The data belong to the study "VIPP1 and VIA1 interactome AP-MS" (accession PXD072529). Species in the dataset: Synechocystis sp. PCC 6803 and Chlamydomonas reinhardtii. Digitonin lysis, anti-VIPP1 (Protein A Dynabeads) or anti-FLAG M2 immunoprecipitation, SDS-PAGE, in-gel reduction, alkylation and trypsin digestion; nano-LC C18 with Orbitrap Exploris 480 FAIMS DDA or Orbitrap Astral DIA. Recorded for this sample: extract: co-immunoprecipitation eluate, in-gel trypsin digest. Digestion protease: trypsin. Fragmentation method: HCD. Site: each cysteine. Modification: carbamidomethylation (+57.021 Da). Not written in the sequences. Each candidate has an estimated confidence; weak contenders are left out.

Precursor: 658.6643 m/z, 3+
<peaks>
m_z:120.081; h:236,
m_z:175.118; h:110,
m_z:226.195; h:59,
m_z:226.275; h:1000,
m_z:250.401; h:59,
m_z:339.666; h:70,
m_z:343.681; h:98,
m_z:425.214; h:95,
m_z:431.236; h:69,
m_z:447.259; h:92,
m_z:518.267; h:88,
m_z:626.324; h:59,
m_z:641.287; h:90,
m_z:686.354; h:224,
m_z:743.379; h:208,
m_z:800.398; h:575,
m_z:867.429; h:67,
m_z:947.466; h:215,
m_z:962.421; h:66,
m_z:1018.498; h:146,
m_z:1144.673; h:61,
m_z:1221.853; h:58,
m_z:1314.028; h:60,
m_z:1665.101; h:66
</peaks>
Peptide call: AAAQAAAAATSAAFGGPASAAGGR (0.90)
Modifications: none | Molecular formula: C82H132N28O29 | Theoretical neutral mass: 1972.9715 Da | Matched intensity: 54% | Backbone bonds with an ion: 9 of 23 | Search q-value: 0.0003 | Source protein: Uncharacterized protein (CHLRE_03g184050v5, A0A2K3DXZ3) | Location: 102-125 | Precursor neutral mass: 1972.971 Da
Assignments: 175.118 is y1, 431.236 is y5, 518.267 is y6, 686.354 is y8, 343.681 is y8++, 743.379 is y9, 800.398 is y10, 947.466 is y11, 1018.498 is y12, 626.324 is b8, 867.429 is b11-H2O, 120.081 is imm. F